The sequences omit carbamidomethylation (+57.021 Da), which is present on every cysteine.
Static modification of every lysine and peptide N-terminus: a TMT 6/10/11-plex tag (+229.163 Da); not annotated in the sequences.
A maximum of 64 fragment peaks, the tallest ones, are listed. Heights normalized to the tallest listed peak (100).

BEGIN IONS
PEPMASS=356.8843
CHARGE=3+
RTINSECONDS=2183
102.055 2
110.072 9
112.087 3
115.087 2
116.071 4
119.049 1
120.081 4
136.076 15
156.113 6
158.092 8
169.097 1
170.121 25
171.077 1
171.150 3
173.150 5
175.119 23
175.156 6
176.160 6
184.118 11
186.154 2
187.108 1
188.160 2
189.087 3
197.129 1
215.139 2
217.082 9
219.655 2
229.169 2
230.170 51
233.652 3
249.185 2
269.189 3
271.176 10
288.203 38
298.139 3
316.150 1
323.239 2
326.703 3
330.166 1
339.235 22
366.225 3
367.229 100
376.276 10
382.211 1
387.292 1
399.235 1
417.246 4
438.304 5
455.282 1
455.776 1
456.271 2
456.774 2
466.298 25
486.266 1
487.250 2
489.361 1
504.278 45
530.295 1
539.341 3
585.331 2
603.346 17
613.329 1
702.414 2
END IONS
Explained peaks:
ion	m/z
y1	175.119
y2	288.203
y3	417.246
y4	504.278
y5	603.346
y6	702.414
b1	367.229
b1^2+	184.118
b2	466.298
b2^2+	233.652
b4^2+	326.703
y1-17	158.092
y2-17	271.176
y3-18	399.235
y4-18	486.266
y4-17	487.250
y5-18	585.331
a1	339.235
a2	438.304
VS-18 internal	169.097
VS internal	187.108
SE-28 internal	189.087
SE internal	217.082
VSE-18 internal	298.139
VSE internal	316.150
SEI internal	330.166
imm E	102.055
imm H	110.072
imm R-17	112.087
whole tag	230.170
Best candidate: HVVSEIR
Match confidence: 99%
Runners-up: nothing close
Mass error: +1.9 ppm
Bond coverage: 6 of 6
From protein: Galactokinase (Galk1, Q9R0N0)
Protein positions: 280-286
Precursor neutral mass: 1067.631 Da

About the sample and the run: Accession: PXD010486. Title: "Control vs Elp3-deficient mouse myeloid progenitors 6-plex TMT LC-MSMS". The sample material stems from Mus musculus. FACS-sorted Lin- Sca1- Kit+ cells; RIPA lysis, methanol-chloroform precipitation, TCEP/iodoacetamide, trypsin; TMT 6-plex labelling, offline C18 reversed-phase fractionation into 10 pools; nanoLC C18, Q Exactive Plus, top-20 DDA HCD. Experimental condition: material: bone marrow myeloid progenitor cells (Lineage- Sca1- Kit+); genotypes mixed: control (Elp3 floxed) and Elp3-deficient (Elp3 floxed vav-iCre), 3 each. Proteins were cut into peptides with trypsin.